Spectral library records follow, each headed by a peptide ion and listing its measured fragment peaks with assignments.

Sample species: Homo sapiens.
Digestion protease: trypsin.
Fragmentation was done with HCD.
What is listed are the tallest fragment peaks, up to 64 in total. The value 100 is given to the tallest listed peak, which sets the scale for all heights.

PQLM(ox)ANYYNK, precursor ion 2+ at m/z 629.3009
129.102(43) y1-H2O
130.086(8) y1-NH3
136.076(32) immonium Y
147.112(17) y1
175.119(12)
198.123(22) a2
209.092(5) b2-NH3
226.097(4)
226.118(100) b2
244.129(13) y2-NH3
261.127(4) LM(ox) internal
261.155(38) y2
278.112(4) NY internal
304.161(11)
339.201(16) b3
372.157(4)
391.232(4)
424.219(20) y3
486.237(10) b4
507.273(5)
539.767(5)
540.265(10)
557.279(12) b5
571.766(19)
572.776(4)
579.778(4)
587.279(13) y4
588.783(5)
597.301(20) parent-CH4SO²⁺
602.318(18)
611.780(8)
620.784(4) parent-NH3²⁺
621.284(8)
654.294(8) b6-NH3
664.282(4)
671.318(19) b6
701.322(13) y5
728.279(4)
728.878(15)
737.392(4)
760.396(14)
770.381(4) b7-CH4SO
772.358(26) y6
777.437(3)
785.412(4)
791.439(10)
792.429(4)
806.388(3) a7
813.424(5)
813.935(21)
814.425(15)
817.350(7) b7-NH3
822.445(8)
834.382(17) b7
855.404(17)
901.444(10)
919.399(18) y7
968.488(34) y8-CH4SO
980.406(4) b8-NH3
1013.536(13)
1014.525(10)
1032.479(51) y8
1079.511(11)
1160.531(11) y9
Posterior probability: 99%

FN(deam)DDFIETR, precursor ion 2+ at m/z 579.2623
120.082(100) immonium F
136.076(8)
175.120(6) y1
185.058(1)
201.125(2)
217.098(4)
231.063(6) N(deam)D internal
232.129(1)
259.141(1) y2-NH3
263.104(12) b2
270.183(2)
276.167(21) y2
299.140(6)
327.135(1)
346.089(9) N(deam)DD internal
348.192(6)
350.141(1) a3
378.132(10) b3
405.211(21) y3
447.153(2)
448.141(1)
465.164(2) a4
475.150(2) b4-H2O
493.160(10) b4
505.732(1) y8²⁺
518.296(20) y4
556.310(1)
612.234(1)
662.368(4)
665.365(25) y5
761.437(4)
780.391(25) y6
832.474(9)
895.419(17) y7
967.746(1)
992.435(3) y8-H2O
993.433(5)
1010.446(56) y8
Posterior probability: 99%

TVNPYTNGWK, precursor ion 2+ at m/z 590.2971
128.108(4)
129.103(5) y1-H2O
130.087(2) y1-NH3
136.076(4) immonium Y
147.114(5) y1
159.092(3) immonium W
173.129(100) a2
184.109(3) NP-CO internal
195.077(2)
201.124(41) b2
212.104(2) NP internal
214.120(4) VN internal
233.130(3) PY-CO internal
242.115(2)
261.125(2) PY internal
271.109(4)
315.168(10) b3
333.194(2) y2
358.147(3)
362.174(1) PYT internal
375.169(2) NPY internal
390.215(7) y3
424.209(2) y7-H2O²⁺
433.216(24) y7²⁺
434.688(2)
443.202(6)
443.698(3)
452.207(3)
459.198(2) TNGW internal
464.700(1)
472.719(4)
473.213(12)
476.217(2) NPYT internal
481.233(4) y8-H2O²⁺
481.729(4) y8-NH3²⁺
487.234(2) y4-NH3
490.237(8) y8²⁺
504.259(9) y4
505.255(3)
533.240(2) PYTNG internal
581.290(2) parent-H2O²⁺
581.782(3) parent-NH3²⁺
588.283(3) y5-NH3
605.308(20) y5
630.258(2)
647.283(2)
691.321(3)
719.321(3) PYTNGW internal
737.332(2)
768.372(15) y6
794.374(2)
816.341(2)
833.364(2)
847.413(3) y7-H2O
848.396(5) y7-NH3
865.425(70) y7
887.505(2)
961.462(3) y8-H2O
962.448(7) y8-NH3
979.468(52) y8
990.448(2)
1089.509(5)
Posterior probability: 99%

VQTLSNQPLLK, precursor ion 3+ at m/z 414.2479
115.051(5)
117.103(12)
129.103(34) y1-H2O
130.087(27) y1-NH3
132.078(4)
147.114(40) y1
156.078(5)
158.101(4)
164.604(7)
183.150(31) PL-CO internal
184.073(17) SN-H2O internal
187.145(25) y3²⁺
194.082(8)
199.181(4)
202.084(15) SN internal
203.122(13)
207.641(5)
208.110(4)
211.110(20) b2-NH3
211.145(62) PL internal
212.104(9) QT-H2O internal
213.089(4)
215.141(9) TL internal
226.084(11)
228.136(42) b2
230.115(5) QT internal
231.117(9)
235.673(7) y4²⁺
242.188(13) y2-H2O
243.110(4) NQ internal
260.199(57) y2
280.168(5)
284.162(6)
285.159(4)
294.147(5)
294.184(5)
311.173(37) b3-H2O
312.158(6) b3-NH3
313.116(10)
324.230(25) PLL internal
325.189(5)
329.184(34) b3
339.205(5) QPL internal
342.240(5)
353.184(5)
373.284(21) y3
379.239(4)
380.196(8)
396.264(7)
398.206(7)
418.212(4)
424.257(26) b4-H2O
442.269(10) b4
470.337(100) y4
493.280(12)
499.328(8)
510.226(4)
511.291(12) b5-H2O
580.385(7)
581.371(22) y5-NH3
598.402(10) y5
765.425(4)
782.444(6) y7-NH3
799.473(5) y7
Posterior probability: 99%

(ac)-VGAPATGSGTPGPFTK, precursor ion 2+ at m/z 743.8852
114.092(6) a1
126.092(9)
136.076(9)
141.103(14) AP-CO internal
142.087(18) b1
157.098(10)
169.098(29) AP internal
185.093(8)
189.124(18)
199.109(94) b2
203.103(6)
242.151(22) a3
248.162(7) y2
250.119(6)
252.135(7) b3-H2O
270.146(65) b3
290.172(31)
309.156(5)
330.145(11)
347.173(10)
348.155(15)
367.200(8) b4
371.209(10)
399.206(8) PGPF internal
405.214(10)
414.197(6) PATGS internal
418.210(7)
419.229(7)
447.226(9)
482.241(10)
492.284(13) y4
500.255(9) PGPFT internal
518.266(10)
534.294(11)
549.306(6) y5
554.262(16)
572.274(11)
578.295(6) b7-H2O
591.305(13)
600.310(49) y13-H2O²⁺
609.315(69) y13²⁺
621.289(12)
643.310(28)
646.359(100) y6
670.356(7)
688.371(46)
747.405(7) y7
768.355(30)
781.389(7)
799.395(5)
804.429(19) y8
839.393(50)
891.458(17) y9
930.475(6) y10-H2O
938.461(27) b11
948.481(41) y10
1031.513(7) y11-H2O
1049.532(45) y11
1101.529(20)
1120.567(15) y12
1188.554(16)
1199.616(12) y13-H2O
1217.624(82) y13
1285.608(26)
Posterior probability: 99%